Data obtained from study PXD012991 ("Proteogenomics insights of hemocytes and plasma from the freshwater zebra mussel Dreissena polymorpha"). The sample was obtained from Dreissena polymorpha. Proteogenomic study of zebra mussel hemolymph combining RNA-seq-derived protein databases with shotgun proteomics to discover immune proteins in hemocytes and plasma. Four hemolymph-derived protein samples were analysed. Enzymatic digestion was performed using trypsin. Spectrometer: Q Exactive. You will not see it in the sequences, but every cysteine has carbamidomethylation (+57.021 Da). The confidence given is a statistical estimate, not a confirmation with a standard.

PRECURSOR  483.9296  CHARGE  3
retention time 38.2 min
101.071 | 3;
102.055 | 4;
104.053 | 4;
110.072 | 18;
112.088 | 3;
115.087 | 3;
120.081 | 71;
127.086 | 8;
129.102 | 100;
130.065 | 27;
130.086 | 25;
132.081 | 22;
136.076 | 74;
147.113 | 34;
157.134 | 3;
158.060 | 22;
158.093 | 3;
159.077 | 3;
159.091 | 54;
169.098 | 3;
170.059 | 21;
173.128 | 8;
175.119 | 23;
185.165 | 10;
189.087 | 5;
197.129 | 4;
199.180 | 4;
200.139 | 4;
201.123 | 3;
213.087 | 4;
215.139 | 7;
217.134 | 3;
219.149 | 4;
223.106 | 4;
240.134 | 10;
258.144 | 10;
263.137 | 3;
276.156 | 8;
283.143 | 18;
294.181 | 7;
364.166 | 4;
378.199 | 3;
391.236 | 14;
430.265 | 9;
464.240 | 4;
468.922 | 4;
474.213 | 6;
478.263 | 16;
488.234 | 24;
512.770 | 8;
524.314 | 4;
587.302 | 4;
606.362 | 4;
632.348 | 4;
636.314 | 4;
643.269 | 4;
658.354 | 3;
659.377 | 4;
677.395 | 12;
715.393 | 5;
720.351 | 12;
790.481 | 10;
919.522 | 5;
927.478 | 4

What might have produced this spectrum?
WSEKEIAKSPFK
Probability: 0.99

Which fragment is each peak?
y1 = 147.113, y2 = 294.181, y3 = 391.236, y4 = 478.263, y5 = 606.362, y6 = 677.395, y7 = 790.481, y8 = 919.522, y9(2+) = 524.314, y11(2+) = 632.348, y1-18 = 129.102, y1-17 = 130.086, y6-18 = 659.377, b5-17 = 643.269, immonium E = 102.055, immonium F = 120.081, immonium W = 159.091

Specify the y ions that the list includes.
y1, y2, y3, y4, y5, y6, y7, y8, y9 and y11.

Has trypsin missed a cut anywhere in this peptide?
2, located after K4 and K8.

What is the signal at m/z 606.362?
That's y5 at m/z 606.362, in other words the last 5 residues (KSPFK), charge 1+.